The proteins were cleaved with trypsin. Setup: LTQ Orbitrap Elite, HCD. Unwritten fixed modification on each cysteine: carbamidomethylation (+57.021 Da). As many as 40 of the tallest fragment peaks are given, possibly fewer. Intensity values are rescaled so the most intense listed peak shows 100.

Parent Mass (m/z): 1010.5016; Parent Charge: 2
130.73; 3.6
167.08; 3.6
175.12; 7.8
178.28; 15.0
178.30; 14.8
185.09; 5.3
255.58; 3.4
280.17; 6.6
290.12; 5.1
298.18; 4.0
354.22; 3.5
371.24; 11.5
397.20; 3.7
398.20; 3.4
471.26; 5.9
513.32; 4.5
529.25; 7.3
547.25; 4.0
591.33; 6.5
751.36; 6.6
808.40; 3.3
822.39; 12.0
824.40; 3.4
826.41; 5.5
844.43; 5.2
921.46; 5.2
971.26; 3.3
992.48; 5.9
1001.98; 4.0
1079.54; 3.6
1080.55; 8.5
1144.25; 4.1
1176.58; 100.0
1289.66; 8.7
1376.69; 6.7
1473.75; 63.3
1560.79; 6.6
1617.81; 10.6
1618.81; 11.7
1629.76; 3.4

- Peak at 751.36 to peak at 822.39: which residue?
  The gap amounts to 71.03; the matching residue is alanine (A) at residue mass 71.04.

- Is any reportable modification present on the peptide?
  Negative.

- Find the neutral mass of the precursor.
  2018.989 Da, found by subtracting 1.00728 from the m/z and multiplying the difference by 2.

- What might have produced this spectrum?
  LGMTGSPSLPSAVACGYPVR
Posterior probability: 99%
Alternative assignments: n/a

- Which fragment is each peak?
  - 1176.58: y11
- 1473.75: y14
- 822.39: y7
- 1618.81: y16 13C
- 371.24: y3
- 1617.81: y16
- 1289.66: y12
- 175.12: y1
- 529.25: b6-H2O
- 1376.69: y13
- 280.17: int(PSL-H2O)
- 751.36: y6
- 1560.79: y15
- 591.33: y5
- 992.48: y9
- 826.41: b9-H2O
- 185.09: int(SP)
- 921.46: y8
- 844.43: b9
- 290.12: int(GMT)
- 1001.98: p-NH3^2
- 547.25: b6
- 298.18: int(PSL)
- 1079.54: y10
- 167.08: int(SP-H2O)
- 354.22: y3-NH3